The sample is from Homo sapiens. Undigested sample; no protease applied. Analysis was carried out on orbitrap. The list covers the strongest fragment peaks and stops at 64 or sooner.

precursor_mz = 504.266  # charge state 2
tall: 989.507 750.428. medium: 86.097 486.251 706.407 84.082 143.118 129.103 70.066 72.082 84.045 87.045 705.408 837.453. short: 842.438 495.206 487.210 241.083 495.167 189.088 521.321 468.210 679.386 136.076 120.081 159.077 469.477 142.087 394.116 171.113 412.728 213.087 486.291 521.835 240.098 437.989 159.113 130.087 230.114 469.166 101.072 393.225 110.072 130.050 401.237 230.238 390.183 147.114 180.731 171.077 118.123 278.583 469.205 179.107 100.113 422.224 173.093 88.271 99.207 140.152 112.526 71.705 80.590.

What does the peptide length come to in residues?
Residues: 9.

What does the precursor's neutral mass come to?
A neutral mass of 1006.517 Da follows from (m/z − 1.00728) × 2.

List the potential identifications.
  QEAGTKARF: very strong, 99%

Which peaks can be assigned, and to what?
393.225 -> y3 | 521.321 -> y4 | 679.386 -> y6 | 750.428 -> y7 | 487.210 -> b5 | 842.438 -> b8 | 240.098 -> b2-H2O | 241.083 -> b2-NH3 | 469.205 -> b5-H2O | 412.728 -> b8-H2O^2+ | 101.072 -> a1 | 230.114 -> a2 | 84.045 -> E-H2O immonium | 84.082 -> K-NH3 immonium | 120.081 -> F immonium

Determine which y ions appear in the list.
y3, y4, y6 and y7.

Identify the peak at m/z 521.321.
mz=521.321; ion=y4; description=the last 4 residues (KARF), charge 1+

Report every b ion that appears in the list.
b5 and b8.

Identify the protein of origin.
Protein-glutamine gamma-glutamyltransferase 2 (TGM2, P21980), residues 69 to 77.